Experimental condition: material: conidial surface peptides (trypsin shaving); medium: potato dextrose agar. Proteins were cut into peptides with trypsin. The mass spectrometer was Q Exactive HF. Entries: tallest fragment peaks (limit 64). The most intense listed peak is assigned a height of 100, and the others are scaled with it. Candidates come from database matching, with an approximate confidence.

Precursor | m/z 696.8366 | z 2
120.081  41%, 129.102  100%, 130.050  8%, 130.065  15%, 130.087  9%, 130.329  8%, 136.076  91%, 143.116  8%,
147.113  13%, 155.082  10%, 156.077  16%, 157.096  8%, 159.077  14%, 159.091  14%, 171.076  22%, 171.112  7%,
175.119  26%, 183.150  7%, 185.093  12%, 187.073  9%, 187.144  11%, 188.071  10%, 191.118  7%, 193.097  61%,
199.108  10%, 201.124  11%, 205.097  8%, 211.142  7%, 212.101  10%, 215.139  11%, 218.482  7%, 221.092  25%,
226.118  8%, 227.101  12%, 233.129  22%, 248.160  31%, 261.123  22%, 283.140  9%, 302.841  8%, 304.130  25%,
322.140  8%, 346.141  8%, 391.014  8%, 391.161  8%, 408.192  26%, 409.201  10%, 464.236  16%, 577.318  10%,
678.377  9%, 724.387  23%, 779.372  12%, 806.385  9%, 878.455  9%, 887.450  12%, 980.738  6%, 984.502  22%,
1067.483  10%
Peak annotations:
ion	m/z
F immonium	120.081
y1-H2O	129.102
y1-NH3	130.087
Y immonium	136.076
y1	147.113
int(SP-CO)	157.096
int(SP)	185.093
int(IT-CO)	187.144
a2	193.097
int(IT)	215.139
b2	221.092
int(PY-CO)	233.129
y2	248.160
int(PY)	261.123
b3-H2O	304.130
b3	322.140
b4-H2O	391.161
int(PYF)	408.192
y4	464.236
y5	577.318
y6	724.387
y7	887.450
y8	984.502
Putative peptide: GYTSPYFITDTK (high)
PTMs: none | Source protein: Antigenic mitochondrial protein HSP60, putative (AFUA_2G09290, Q4X1P0) | Measured neutral mass: 1391.659 Da | Residues whose order the peaks leave open: G1-Y2, T9-D10